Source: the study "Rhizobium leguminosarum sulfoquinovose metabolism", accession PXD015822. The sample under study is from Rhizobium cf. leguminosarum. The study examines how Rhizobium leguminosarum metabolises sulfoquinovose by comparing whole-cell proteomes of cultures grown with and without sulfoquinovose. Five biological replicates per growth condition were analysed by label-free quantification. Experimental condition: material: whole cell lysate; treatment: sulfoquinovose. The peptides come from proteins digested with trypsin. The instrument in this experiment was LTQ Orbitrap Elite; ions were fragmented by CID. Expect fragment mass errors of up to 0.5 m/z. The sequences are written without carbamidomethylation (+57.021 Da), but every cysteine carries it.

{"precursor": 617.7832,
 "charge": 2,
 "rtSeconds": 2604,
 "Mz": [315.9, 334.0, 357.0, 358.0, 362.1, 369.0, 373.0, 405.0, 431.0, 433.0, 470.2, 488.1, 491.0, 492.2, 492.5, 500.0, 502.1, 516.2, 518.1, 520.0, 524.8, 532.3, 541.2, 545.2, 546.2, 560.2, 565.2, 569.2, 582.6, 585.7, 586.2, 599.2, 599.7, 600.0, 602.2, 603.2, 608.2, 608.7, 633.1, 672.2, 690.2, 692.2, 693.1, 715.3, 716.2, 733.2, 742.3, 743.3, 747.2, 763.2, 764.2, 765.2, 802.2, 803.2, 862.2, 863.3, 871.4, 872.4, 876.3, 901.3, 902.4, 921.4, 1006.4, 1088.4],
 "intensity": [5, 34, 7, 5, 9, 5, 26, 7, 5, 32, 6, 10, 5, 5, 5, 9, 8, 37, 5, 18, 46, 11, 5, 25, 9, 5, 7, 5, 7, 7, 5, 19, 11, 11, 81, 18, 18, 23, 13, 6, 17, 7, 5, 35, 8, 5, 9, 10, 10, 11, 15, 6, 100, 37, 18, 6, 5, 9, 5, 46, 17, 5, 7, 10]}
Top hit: DAM[+15.9949]VSLGGDPEK
Estimated probability: 0.99
Modified residues: oxidation on M3
Calculated mass: 1233.5547 Da
Cleavages seen: 10 of 11
Stretches of unproven order: P10-E11
Peak annotations:
ion	m/z
b3-H2O	315.9
b3	334.0
y3	373.0
a4	405.0
b4	433.0
y4-H2O	470.2
y4	488.1
b5-H2O	502.1
b5	520.0
y10++	524.8
y5	545.2
y5 M+1	546.2
y11++	560.2
y6	602.2
y6 M+1	603.2
precursor-H2O++	608.7
b6	633.1
b7-H2O	672.2
b7	690.2
y7	715.3
y7 M+1	716.2
b8	747.2
y8	802.2
y8 M+1	803.2
b9	862.2
b9 M+1	863.3
y9	901.3
y9 M+1	902.4
b11	1088.4